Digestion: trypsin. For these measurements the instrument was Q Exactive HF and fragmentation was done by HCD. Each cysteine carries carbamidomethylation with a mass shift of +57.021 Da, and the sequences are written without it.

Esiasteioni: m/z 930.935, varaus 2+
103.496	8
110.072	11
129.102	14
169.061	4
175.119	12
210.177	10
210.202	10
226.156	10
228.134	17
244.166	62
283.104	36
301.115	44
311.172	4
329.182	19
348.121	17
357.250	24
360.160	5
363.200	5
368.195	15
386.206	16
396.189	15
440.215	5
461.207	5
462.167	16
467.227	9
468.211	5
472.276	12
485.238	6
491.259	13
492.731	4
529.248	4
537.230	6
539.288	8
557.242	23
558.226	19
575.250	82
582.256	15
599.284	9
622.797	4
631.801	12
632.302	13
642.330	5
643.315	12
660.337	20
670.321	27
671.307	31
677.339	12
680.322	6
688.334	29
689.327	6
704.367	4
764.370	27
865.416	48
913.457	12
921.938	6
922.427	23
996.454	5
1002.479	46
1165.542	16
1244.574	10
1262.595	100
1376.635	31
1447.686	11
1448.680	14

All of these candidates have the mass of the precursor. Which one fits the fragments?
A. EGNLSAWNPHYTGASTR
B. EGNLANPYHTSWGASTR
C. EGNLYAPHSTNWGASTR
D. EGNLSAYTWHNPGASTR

Select B (EGNLANPYHTSWGASTR). Per candidate, the matched b and y ions number 5 for A, 16 for B, 6 for C and 5 for D.

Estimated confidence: 99%
Assigned peaks:
ion	m/z
y1	175.12
y3	363.20
y5	491.26
y6	677.34
y7	764.37
y8	865.42
y9	1002.48
y10	1165.54
y11	1262.60
y11++	631.80
y12	1376.64
y13	1447.69
b3	301.12
b5	485.24
b6	599.28
b9	996.45
y11-H2O	1244.57
y11-H2O++	622.80
b2-H2O	169.06
b3-H2O	283.10
b4-H2O	396.19
b5-H2O	467.23
b5-NH3	468.21
b6-NH3	582.26
prec-H2O++	921.94
prec-NH3++	922.43
int(NL)	228.13
immonium H	110.07
y11++ isotope	632.30
y13 isotope	1448.68